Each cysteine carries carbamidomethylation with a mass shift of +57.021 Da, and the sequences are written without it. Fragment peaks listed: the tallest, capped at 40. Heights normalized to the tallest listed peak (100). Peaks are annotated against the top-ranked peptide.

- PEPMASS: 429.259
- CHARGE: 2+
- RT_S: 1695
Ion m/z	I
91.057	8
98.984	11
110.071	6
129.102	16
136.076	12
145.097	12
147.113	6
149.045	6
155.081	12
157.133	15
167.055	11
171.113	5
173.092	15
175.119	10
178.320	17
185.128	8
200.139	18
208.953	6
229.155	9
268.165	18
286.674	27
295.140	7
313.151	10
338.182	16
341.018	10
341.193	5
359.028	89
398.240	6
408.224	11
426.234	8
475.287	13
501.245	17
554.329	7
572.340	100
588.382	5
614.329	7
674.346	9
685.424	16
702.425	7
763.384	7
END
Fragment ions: y1 +K at 147.11; y5 at 475.29; y6 +P at 572.34; y6^2 at 286.67; y7 +L at 685.42; b2 +AT at 173.09; y1-H2O at 129.10; y6-H2O at 554.33; b2-H2O at 155.08; b3-H2O at 268.17; a2 at 145.10; int(PGGT) at 313.15; int(PGGTL) at 426.23
What it could be:
#1 ATLPGGTLK 99%
Mods: none; Formula: C38H68N10O12; Theoretical neutral mass: 856.5018 Da; Share of listed intensity explained: 44%; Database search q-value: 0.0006; Observed mass: 856.503 Da; Residues the ladder does not order: A1-T2, G5-L8

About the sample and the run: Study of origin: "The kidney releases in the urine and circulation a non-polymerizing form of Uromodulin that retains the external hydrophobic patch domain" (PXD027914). Sample conditions: organism: Homo sapiens; method: Orbitrap Fusion Lumos, trypsin digest, EThcD. Enzyme: trypsin. The peptide ions were fragmented by HCD.